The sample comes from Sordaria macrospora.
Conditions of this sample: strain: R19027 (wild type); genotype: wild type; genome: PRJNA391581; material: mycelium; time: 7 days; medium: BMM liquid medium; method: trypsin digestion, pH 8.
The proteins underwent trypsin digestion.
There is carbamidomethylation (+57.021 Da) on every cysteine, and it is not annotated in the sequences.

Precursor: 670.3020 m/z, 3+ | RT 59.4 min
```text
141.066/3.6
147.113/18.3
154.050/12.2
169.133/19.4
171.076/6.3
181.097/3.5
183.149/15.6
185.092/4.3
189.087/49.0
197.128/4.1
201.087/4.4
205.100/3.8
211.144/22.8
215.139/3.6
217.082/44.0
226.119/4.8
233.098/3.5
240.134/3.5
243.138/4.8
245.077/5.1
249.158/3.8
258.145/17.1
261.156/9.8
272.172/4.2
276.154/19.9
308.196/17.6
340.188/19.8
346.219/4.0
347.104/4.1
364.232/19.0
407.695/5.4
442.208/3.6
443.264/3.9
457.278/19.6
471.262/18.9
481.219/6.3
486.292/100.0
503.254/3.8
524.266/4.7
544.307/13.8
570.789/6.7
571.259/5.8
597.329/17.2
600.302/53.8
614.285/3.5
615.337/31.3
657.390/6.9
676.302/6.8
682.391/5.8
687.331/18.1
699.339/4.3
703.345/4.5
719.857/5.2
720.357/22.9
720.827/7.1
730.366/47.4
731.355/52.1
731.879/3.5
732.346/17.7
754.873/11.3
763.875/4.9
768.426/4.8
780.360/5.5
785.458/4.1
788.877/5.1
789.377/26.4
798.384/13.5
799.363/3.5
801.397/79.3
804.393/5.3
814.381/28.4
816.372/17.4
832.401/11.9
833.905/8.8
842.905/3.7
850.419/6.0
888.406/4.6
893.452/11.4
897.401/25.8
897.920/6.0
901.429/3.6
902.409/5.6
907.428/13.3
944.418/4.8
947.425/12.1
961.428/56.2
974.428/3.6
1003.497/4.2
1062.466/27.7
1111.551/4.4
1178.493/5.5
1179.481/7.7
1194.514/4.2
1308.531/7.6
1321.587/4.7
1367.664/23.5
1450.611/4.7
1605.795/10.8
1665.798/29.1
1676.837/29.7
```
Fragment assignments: {"y1": 147.113, "y2": 276.154, "y4": 486.292, "y5": 615.337, "y6": 730.366, "y7": 801.397, "y8": 961.428, "y8^2": 481.219, "y9": 1062.466, "b2": 217.082, "b5": 524.266, "b6": 687.331, "b7": 816.372, "b8": 947.425, "y2-18": 258.145, "y5-18": 597.329, "y8-17": 944.418, "y15-17^2": 888.406, "a2": 189.087, "internal PL-28": 183.149, "internal PL": 211.144, "internal DE": 245.077, "internal PPL": 308.196, "internal EPL": 340.188, "internal CAD": 347.104, "internal PPLY": 471.262, "internal PPLYE": 600.302}
Proposed sequence: SEPPLYEMTCADEPLEK
How sure: 99%
PTMs: only the fixed ones; Calculated mass: 2007.8805 Da; Matched intensity: 52%; Bond coverage: 12 of 16; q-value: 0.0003; Protein: Multicopper oxidase (SMACR_03042, A0A8S8ZTW7); Residues: 459-475; Species: Sordaria macrospora; Precursor neutral mass: 2007.884 Da; Specificity: one end was not made by the enzyme